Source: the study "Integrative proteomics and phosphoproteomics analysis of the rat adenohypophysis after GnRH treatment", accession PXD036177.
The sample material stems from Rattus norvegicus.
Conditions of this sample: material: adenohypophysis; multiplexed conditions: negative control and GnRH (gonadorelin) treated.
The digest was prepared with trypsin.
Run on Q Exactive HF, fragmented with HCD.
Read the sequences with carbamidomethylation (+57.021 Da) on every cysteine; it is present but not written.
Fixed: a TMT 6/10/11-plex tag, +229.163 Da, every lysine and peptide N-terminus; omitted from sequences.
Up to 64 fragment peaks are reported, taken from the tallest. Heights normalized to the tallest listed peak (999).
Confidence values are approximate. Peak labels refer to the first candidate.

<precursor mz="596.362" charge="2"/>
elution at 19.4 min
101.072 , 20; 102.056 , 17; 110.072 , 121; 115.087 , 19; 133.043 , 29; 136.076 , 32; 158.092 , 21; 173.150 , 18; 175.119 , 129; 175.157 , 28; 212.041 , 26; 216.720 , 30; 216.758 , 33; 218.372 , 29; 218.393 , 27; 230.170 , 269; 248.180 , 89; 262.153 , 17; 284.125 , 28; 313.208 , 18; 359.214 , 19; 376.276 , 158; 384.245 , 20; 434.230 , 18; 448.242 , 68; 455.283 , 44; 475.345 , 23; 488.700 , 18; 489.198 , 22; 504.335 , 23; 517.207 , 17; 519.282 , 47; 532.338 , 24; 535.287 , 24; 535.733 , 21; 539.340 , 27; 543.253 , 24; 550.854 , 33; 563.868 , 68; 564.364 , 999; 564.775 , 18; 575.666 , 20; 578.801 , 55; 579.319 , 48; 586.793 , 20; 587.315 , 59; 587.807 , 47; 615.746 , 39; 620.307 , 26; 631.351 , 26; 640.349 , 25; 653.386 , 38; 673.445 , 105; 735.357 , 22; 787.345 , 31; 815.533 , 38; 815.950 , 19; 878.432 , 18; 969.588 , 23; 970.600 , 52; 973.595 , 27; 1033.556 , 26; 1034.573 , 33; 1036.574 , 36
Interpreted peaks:
376.276,y(1) +K
475.345,y(2) +V
673.445,y(4) +PT
448.242,b(2) +M[Oxidation]A
519.282,b(3) +A
384.245,b(2)-CH4SO
455.283,b(3)-CH4SO
653.386,b(5)-CH4SO
564.364,p-CH4SO++
230.170,cleaved tag
Likeliest peptide: M[Oxidation]AAPTVK, highly likely
Modified residues: oxidation on M1 | Calculated monoisotopic mass: 1190.7099 Da | Share of listed intensity explained: 50% | Backbone bonds with an ion: 4 of 6 | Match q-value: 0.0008 | Protein's organism: Rattus norvegicus